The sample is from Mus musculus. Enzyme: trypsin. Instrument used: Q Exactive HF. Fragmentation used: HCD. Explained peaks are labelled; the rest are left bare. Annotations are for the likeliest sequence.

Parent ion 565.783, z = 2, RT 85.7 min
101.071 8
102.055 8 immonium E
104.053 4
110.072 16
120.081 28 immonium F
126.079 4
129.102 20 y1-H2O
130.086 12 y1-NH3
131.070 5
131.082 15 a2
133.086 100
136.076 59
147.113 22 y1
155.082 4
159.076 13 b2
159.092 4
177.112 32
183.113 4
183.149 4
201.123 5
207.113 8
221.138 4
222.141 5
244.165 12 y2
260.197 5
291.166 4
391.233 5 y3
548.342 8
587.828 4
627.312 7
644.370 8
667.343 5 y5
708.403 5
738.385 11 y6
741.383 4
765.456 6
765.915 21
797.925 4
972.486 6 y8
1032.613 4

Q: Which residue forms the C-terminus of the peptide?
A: Lysine, K.

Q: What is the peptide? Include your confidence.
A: {"SASFAFEFPK": "confident, 99%"}

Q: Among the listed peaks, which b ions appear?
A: b2.

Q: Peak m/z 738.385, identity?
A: Assignment for m/z 738.385: y6, i.e. the last 6 residues (AFEFPK), charge 1+.

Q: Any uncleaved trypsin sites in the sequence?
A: No, none.